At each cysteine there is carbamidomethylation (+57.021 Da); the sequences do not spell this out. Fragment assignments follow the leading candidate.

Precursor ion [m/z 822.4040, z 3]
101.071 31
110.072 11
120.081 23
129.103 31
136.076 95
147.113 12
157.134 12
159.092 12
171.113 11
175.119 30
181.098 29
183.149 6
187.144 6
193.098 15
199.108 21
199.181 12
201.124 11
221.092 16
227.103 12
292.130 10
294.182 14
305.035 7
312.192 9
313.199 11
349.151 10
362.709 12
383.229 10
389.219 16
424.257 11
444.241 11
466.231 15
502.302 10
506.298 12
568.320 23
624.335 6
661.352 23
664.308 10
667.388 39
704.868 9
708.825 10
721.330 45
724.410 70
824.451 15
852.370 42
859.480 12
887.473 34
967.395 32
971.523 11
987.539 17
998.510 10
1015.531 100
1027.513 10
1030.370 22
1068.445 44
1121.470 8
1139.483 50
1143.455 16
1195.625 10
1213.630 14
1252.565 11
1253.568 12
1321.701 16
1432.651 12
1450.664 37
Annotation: 175.119 [y1 +R], 664.308 [y5], 721.330 [y6 +G], 852.370 [y7 +M], 967.395 [y8 +D], 1068.445 [y9 +T], 1139.483 [y10 +A], 1252.565 [y11 +L], 1450.664 [y13 +PT], 313.199 [b2 +(carb)-RI], 568.320 [b5 +PSA], 667.388 [b6 +V], 724.410 [b7 +G], 362.709 [b7²⁺], 887.473 [b8 +Y], 444.241 [b8²⁺], 1015.531 [b9 +Q], 1213.630 [b11 +PT], 1121.470 [y10-H2O], 1432.651 [y13-H2O], 998.510 [b9-NH3], 1195.625 [b11-H2O], 859.480 [a8], 987.539 [a9], 171.113 [AV internal], 181.098 [PT-H2O internal], 193.098 [GY-CO internal], 199.108 [PT internal], 221.092 [GY internal], 292.130 [YQ internal], 294.182 [PTL-H2O internal], 312.192 [PTL internal], 349.151 [GYQ internal], 383.229 [PTLA internal], 101.071 [Q immonium], 136.076 [Y immonium], 1253.568 [y11+i]
Possible peptides:
* (carb)-RIPSAVGYQPTLATDMGTMQER (confident)
Theoretical neutral mass: 2464.1839 Da
Cleavages seen: 14 of 21
Species: Homo sapiens
Measured neutral mass: 2464.190 Da
Stretches of unproven order: R1-I2, P3-A5, P10-T11, T18-E21

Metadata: Organism: Homo sapiens. The data were collected using HCD fragmentation.